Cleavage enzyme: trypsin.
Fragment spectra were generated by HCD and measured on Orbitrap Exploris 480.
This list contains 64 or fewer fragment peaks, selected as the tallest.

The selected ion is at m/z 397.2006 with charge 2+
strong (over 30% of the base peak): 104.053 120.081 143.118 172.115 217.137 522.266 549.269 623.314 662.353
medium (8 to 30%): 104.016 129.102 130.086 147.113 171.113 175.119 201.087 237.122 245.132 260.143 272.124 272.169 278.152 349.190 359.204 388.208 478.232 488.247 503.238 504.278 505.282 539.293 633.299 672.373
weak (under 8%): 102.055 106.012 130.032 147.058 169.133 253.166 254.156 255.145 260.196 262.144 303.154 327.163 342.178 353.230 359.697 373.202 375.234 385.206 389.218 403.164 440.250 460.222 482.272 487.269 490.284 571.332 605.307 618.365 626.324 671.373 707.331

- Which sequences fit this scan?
  - MIAEAMK (99%)

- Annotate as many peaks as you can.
  m/z 147.113: y1
m/z 278.152: y2
m/z 349.190: y3
m/z 478.232: y4
m/z 549.269: y5
m/z 662.353: y6
m/z 245.132: b2
m/z 129.102: y1-H2O
m/z 130.086: y1-NH3
m/z 260.143: y2-H2O
m/z 460.222: y4-H2O
m/z 217.137: a2
m/z 272.124: int AEA
m/z 385.206: int IAEA
m/z 403.164: int AEAM
m/z 102.055: Imm-E
m/z 104.053: Imm-M

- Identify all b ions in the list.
  b2.

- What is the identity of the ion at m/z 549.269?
  For m/z 549.269, the assignment is y5: the last 5 residues (AEAMK), charge 1+.